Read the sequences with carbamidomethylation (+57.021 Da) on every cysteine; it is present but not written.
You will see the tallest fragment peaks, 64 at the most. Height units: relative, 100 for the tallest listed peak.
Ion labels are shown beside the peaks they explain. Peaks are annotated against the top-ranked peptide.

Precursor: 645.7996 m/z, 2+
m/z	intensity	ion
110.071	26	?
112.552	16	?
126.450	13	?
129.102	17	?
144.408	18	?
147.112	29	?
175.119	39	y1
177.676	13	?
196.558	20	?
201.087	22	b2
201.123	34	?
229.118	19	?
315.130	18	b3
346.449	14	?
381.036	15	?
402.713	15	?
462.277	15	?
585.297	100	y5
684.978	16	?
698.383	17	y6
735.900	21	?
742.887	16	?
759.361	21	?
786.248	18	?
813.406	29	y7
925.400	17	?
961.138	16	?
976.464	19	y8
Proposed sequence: AENYDIPPTDR
Match confidence: high
Modifications: none; Molecular formula: C55H83N15O21; Precursor mass error: -3.2 ppm; Explained intensity: 39%; Bond coverage: 6 of 10; Protein match: E1 ubiquitin-activating enzyme (uba1, A0A671UQN0); Residues: 902-912; Organism: Sparus aurata; Residues the ladder does not order: A1-E2, P7-D10

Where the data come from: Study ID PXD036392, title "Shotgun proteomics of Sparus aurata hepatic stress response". organism=Sparus aurata. Recorded for this sample: material: liver; trial: overcrowding; time: 54 days. Peptides were generated by digestion with trypsin. Instrument | Q Exactive.